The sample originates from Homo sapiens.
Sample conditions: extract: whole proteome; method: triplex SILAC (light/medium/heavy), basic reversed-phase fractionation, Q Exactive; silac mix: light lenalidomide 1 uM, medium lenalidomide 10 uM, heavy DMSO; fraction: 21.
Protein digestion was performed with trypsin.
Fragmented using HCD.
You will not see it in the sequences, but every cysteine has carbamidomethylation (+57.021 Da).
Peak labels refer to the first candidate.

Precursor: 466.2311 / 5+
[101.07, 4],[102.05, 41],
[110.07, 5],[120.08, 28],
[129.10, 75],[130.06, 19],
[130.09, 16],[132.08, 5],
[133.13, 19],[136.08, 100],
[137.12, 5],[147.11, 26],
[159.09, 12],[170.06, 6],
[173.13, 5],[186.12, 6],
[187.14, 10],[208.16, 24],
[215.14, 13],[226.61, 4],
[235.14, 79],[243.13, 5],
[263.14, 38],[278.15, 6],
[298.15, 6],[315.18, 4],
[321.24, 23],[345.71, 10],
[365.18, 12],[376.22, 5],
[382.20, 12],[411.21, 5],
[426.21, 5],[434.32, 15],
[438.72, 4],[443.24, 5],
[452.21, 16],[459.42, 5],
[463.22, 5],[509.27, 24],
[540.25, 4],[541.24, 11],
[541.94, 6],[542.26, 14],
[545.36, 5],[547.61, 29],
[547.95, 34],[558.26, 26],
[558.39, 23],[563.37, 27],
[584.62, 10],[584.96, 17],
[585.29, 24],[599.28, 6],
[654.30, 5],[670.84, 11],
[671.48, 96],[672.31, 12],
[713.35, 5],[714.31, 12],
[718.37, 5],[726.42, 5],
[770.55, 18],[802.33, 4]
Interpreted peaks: imm(Q) = 101.07; imm(E) = 102.05; imm(F) = 120.08; y1-H2O = 129.10; y1-NH3 = 130.09; y1 = 147.11; imm(W) = 159.09; y4++ = 226.61; y2 = 278.15; b2-NH3 = 298.15; b2 = 315.18; y3 = 365.18; b3-NH3 = 426.21; b3 = 443.24; y4 = 452.21; y13+++ = 509.27; b4-H2O = 540.25; b4-NH3 = 541.24; y14+++ = 547.61; y14+++ isotope = 547.95; b4 = 558.26; y5 = 599.28; y11++ = 670.84; y6 = 714.31; b6 = 802.33
ID: KWQDEDGKKQLEKDFSSMK
Probability: 0.99
Next best: nothing close
Modified residues: none; Bonds covered: 12 of 18; Species: Homo sapiens; Precursor neutral mass: 2326.119 Da; Order taken from the database: K1-W2, G7-K8, K9-K13